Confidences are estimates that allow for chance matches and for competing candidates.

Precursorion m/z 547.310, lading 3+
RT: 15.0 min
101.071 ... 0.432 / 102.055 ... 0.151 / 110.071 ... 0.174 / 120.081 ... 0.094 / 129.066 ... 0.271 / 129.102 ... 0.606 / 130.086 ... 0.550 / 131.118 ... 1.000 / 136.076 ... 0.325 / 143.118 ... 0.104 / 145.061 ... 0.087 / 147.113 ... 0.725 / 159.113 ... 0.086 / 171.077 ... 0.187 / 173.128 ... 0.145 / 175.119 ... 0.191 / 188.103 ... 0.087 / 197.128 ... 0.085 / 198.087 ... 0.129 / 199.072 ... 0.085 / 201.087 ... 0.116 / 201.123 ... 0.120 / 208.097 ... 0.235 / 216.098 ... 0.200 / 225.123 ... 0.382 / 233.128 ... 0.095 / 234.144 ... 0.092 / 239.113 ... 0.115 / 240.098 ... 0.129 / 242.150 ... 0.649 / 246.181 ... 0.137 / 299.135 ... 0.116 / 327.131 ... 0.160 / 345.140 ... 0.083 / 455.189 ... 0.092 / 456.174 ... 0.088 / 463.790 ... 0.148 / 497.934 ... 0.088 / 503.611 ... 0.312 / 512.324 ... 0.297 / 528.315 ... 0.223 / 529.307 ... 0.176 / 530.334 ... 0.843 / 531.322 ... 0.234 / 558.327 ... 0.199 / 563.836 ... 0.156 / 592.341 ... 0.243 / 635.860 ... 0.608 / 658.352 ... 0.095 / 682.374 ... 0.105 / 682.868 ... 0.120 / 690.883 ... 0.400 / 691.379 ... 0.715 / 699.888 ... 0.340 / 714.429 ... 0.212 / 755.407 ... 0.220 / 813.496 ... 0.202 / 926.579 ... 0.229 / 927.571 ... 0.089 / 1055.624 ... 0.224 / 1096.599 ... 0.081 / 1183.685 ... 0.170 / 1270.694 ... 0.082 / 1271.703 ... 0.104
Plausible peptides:
- LQQSGAELVRPGASVK (high)
PTMs: none
Molecular formula: C70H122N22O23
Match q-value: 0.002
Specificity: one end was not made by the enzyme
Order taken from the database: L1-Q2, P11-S14
Peak identities: Imm-Q at 101.071, Imm-E at 102.055, int. GA at 129.066, y1-H2O at 129.102, y1-NH3 at 130.086, int. SG at 145.061, y1 at 147.113, int. QS-CO at 188.103, int. QS-H2O at 198.087, int. AE at 201.087, int. QS at 216.098, b2-NH3 at 225.123, b2 at 242.150, y2 at 246.181, int. SGAE at 345.140, y9²⁺ at 463.790, y10²⁺ at 528.315, y6 at 558.327, y11²⁺ at 563.836, y12²⁺ at 592.341, y13²⁺ at 635.860, y14-H2O²⁺ at 690.883, y14-NH3²⁺ at 691.379, y14²⁺ at 699.888, y7 at 714.429, y15-NH3²⁺ at 755.407, y8 at 813.496, y9 at 926.579, y10 at 1055.624, y12 at 1183.685, y13 at 1270.694, y13+i at 1271.703

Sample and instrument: The digesting enzyme was trypsin. Instrument: Q Exactive HF (fragmentation by HCD).